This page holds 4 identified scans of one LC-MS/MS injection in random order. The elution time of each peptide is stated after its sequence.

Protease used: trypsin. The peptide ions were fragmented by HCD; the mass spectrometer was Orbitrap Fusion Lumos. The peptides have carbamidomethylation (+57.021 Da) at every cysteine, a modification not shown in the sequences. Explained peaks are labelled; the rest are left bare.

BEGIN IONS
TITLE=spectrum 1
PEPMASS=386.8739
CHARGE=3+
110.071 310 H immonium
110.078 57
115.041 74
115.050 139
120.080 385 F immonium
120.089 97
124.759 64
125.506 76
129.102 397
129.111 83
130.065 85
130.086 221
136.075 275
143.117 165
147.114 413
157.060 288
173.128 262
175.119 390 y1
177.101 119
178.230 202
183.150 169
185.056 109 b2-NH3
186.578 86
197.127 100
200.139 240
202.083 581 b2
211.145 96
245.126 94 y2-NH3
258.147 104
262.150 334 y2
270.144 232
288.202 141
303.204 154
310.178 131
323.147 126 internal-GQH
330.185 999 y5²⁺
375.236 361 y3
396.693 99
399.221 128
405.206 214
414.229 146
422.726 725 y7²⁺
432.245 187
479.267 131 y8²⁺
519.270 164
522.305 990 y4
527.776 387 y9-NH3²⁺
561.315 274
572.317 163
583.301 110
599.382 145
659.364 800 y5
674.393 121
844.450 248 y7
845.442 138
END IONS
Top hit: SNIGQHFISR (confidence 99%)
Recorded at 38.5 min

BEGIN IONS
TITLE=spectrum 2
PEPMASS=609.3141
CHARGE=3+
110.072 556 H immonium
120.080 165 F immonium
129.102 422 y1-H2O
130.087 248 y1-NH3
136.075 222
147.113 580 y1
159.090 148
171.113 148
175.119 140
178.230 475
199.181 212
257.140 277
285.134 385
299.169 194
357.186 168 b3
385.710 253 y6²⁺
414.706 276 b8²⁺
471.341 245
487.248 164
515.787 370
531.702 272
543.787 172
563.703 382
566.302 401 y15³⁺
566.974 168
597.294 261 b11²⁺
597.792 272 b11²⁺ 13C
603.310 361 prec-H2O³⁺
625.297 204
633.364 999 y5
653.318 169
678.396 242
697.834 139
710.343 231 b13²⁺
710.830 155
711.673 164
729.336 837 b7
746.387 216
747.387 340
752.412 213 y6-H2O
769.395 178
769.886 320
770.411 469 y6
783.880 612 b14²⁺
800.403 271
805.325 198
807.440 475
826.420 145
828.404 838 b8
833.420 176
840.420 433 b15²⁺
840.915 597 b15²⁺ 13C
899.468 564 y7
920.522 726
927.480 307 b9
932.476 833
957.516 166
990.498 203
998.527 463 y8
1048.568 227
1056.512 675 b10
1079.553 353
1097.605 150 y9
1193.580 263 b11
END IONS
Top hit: EARPGSMVVEHPEFLK (confidence 99%)
Recorded at 56.4 min

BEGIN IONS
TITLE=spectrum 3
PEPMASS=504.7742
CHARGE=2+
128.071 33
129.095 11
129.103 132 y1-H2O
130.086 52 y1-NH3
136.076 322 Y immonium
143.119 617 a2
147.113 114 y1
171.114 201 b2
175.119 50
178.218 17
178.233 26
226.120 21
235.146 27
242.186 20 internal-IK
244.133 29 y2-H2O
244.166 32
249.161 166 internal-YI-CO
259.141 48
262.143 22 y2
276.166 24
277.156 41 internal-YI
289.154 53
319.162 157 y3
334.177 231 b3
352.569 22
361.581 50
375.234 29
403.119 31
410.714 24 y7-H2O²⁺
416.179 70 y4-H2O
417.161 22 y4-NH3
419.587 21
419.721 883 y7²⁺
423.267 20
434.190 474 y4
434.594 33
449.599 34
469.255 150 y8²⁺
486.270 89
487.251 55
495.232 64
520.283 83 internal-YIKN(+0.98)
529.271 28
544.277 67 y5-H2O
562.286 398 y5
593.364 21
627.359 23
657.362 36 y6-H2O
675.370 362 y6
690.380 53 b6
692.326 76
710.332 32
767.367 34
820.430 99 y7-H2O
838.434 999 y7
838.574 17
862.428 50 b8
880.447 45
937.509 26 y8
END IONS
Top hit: AVYIKN(+0.98)GDK (confidence 99%)
Recorded at 22.1 min

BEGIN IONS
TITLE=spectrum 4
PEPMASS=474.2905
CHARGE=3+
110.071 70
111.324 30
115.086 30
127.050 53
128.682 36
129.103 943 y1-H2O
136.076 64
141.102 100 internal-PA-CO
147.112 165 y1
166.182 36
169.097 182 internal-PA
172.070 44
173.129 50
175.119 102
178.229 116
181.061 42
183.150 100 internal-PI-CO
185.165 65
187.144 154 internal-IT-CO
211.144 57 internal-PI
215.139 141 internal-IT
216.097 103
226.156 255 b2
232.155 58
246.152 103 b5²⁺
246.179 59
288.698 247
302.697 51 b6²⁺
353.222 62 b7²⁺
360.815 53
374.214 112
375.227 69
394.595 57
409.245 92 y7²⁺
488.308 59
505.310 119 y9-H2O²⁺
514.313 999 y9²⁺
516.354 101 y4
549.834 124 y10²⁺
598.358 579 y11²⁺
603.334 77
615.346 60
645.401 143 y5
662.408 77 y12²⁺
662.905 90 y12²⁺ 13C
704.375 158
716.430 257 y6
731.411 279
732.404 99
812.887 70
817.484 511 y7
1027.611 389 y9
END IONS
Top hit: PKPAPITAEIQKK (confidence 99%)
Recorded at 33.0 min